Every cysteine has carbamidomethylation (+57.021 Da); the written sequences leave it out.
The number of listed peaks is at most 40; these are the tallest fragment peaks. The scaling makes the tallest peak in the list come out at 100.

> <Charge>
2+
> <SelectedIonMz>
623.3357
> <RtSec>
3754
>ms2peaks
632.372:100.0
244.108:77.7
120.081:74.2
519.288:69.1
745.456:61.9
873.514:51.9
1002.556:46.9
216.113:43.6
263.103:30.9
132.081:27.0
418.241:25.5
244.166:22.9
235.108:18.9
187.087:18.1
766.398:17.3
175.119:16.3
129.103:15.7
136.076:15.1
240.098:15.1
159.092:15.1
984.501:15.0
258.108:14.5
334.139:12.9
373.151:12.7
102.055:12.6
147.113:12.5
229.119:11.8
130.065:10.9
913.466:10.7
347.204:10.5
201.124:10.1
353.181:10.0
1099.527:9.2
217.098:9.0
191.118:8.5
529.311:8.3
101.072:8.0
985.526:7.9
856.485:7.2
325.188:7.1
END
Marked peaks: 175.12 (y1), 347.20 (y3), 418.24 (y4), 519.29 (y5), 632.37 (y6), 745.46 (y7), 873.51 (y8), 1002.56 (y9), 244.11 (b2), 373.15 (b3), 856.49 (y8-NH3), 985.53 (y9-NH3), 216.11 (a2), 240.10 (internal EQ-H2O), 258.11 (internal EQ), 101.07 (Imm-Q), 102.06 (Imm-E), 159.09 (Imm-W)
First choice: GWEQLLTATAR
Confidence: 0.99
Lower-ranked matches: none in contention
Monoisotopic mass: 1244.6513 Da | Precursor error: +4.4 ppm | Intensity explained: 61% | From protein: Alpha-actinin-1-like (LOC116297027, A0A6P8HXB0) | Order not fixed by the main ion series: G1-W2, T9-A10

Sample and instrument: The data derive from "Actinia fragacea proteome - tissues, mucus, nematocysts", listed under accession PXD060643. Sample organism: Actinia fragacea. Recorded for this sample: extract: SDT buffer protein extract, trypsin digest. Cleavage enzyme: trypsin. The spectra come from Q Exactive HF, and fragmentation was by HCD.